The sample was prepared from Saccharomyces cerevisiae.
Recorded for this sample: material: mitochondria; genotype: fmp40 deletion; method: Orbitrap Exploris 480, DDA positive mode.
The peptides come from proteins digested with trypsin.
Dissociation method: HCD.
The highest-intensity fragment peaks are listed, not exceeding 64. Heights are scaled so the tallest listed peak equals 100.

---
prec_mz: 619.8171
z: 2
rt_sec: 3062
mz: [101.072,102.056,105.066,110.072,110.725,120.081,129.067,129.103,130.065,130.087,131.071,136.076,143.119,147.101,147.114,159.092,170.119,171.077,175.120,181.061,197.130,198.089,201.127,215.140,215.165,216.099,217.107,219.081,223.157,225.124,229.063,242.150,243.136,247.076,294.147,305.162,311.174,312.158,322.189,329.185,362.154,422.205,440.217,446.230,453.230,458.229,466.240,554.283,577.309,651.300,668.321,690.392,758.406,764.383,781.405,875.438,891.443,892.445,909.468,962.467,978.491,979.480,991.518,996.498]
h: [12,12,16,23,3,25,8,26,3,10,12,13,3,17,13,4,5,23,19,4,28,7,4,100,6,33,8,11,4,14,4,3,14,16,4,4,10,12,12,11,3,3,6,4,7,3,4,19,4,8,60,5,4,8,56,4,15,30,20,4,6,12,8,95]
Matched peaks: 101.07 = Q immonium | 102.06 = a1 | 120.08 = F immonium | 175.12 = y1 | 198.09 = internal-SQ-18 | 201.13 = internal-IS | 215.14 = a2 | 216.10 = internal-SQ | 225.12 = b2-18 | 242.15 = internal-QL | 243.14 = b2 | 305.16 = y2-17 | 311.17 = internal-ISQ-18 | 312.16 = b3-18 | 322.19 = y2 | 329.19 = internal-ISQ | 440.22 = b4-18 | 446.23 = y7-18^2 | 453.23 = y3 | 458.23 = b4 | 554.28 = y4 | 651.30 = y5-17 | 668.32 = y5 | 764.38 = y6-17 | 781.41 = y6 | 892.45 = y7-17 | 909.47 = y7 | 978.49 = y8-18 | 979.48 = y8-17 | 996.50 = y8
Peptide candidates:
1. EISQLNTMFR: 0.99
Modifications: none | Mass error: +5.8 ppm | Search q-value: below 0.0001 | From protein: Lon protease homolog, mitochondrial (PIM1, P36775) | Position in protein: 408-417 | Taxon: Saccharomyces cerevisiae | Measured neutral mass: 1237.620 Da | Order not fixed by the main ion series: E1-I2